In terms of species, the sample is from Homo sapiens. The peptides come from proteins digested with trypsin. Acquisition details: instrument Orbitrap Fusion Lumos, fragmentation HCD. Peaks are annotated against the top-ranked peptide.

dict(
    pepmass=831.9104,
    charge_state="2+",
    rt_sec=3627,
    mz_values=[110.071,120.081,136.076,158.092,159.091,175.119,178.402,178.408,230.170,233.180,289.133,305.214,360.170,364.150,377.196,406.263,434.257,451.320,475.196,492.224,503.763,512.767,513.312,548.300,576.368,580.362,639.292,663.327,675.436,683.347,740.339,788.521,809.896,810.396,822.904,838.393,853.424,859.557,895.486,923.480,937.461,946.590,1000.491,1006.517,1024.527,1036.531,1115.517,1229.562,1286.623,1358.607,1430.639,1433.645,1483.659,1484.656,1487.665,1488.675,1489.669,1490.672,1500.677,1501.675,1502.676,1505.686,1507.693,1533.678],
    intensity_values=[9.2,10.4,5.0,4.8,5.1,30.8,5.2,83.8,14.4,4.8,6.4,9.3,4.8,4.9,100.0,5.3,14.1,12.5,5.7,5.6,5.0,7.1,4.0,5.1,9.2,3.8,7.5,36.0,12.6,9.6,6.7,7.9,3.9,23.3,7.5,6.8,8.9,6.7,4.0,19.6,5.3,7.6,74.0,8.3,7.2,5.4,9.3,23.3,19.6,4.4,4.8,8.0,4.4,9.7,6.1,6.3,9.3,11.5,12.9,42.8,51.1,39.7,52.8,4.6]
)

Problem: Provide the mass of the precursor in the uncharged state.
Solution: Take the m/z, subtract 1.00728, multiply what remains by 2, and you get 1661.806 Da.

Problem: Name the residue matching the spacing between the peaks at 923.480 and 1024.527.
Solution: Difference 101.047, in line with threonine (T) (residue mass 101.048).

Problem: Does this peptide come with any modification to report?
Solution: Yes, a TMTpro tag on the N-terminus.

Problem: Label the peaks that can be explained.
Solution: 175.12 (y1+ +R) | 377.20 (y3+ +AM) | 492.22 (y4+ +D) | 639.29 (y5+ +F) | 740.34 (y6+ +T) | 853.42 (y7+ +L) | 1000.49 (y8+ +F) | 1115.52 (y9+ +D) | 1229.56 (y10+ +N) | 434.26 (b1+ +(tmtpro)-E) | 548.30 (b2+ +N) | 663.33 (b3+ +D) | 810.40 (b4+ +F) | 923.48 (b5+ +L) | 1024.53 (b6+ +T) | 1286.62 (b8+ +FD) | 158.09 (y1-NH3+) | 289.13 (y2-NH3+) | 360.17 (y3-NH3+) | 475.20 (y4-NH3+) | 1006.52 (b6-H2O+) | 406.26 (a1+) | 895.49 (a5+) | 822.90 (parent-H2O++) | 364.15 (internal-TFD) | 120.08 (Imm-F) | 305.21 (whole tag)

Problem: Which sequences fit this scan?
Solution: (tmtpro)-ENDFLTFDAMR (confident, 99%)
Probable co-eluting peptide: (tmtpro)-EMSADVVC(cam)MSLANVPPGEQR/3 at m/z 832.08, with 683.35 (y6+) | 838.39 (b5+) | 937.46 (b6+) | 1036.53 (b7+)